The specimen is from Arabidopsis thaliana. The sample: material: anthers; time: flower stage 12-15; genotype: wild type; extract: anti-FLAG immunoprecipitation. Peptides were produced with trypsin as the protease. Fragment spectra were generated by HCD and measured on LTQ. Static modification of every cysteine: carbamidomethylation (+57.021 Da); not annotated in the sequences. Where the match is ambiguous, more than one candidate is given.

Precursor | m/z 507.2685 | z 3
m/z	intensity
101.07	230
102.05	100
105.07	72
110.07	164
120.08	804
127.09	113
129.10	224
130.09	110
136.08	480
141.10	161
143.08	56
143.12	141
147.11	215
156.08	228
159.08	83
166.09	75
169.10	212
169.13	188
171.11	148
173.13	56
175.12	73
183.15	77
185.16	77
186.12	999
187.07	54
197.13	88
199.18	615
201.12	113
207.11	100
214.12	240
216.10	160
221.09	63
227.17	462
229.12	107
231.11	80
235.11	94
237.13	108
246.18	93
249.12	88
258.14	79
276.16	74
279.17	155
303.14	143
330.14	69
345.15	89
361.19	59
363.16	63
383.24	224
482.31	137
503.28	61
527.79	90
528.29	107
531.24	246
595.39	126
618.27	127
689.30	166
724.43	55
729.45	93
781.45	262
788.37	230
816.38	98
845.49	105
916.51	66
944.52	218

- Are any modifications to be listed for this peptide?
  None to report.

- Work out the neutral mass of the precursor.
  It comes to 1518.784 Da, via (m/z − 1.00728) × 3.

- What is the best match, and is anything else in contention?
  NVFSQYGEIVHVK [high, 99%]

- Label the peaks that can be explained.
  147.11 y1, 246.18 y2, 383.24 y3, 482.31 y4, 595.39 y5, 724.43 y6, 781.45 y7, 944.52 y8, 214.12 b2, 361.19 b3, 129.10 y1-H2O, 130.09 y1-NH3, 527.79 y9-H2O++, 186.12 a2, 159.08 int. GE-CO, 187.07 int. GE, 207.11 int. FS-CO, 216.10 int. SQ, 221.09 int. YG, 235.11 int. FS, 237.13 int. VH, 345.15 int. FSQ-H2O, 363.16 int. FSQ, 101.07 Imm-Q, 102.05 Imm-E, 110.07 Imm-H, 120.08 Imm-F, 136.08 Imm-Y, 528.29 y9-H2O++ isotope

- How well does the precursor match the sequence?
  theoretical_mz=507.2683; error=+0.4 ppm.

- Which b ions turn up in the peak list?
  b2 and b3.

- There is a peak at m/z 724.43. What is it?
  m/z 724.43 is identified as y6, representing the last 6 residues (EIVHVK), charge 1+.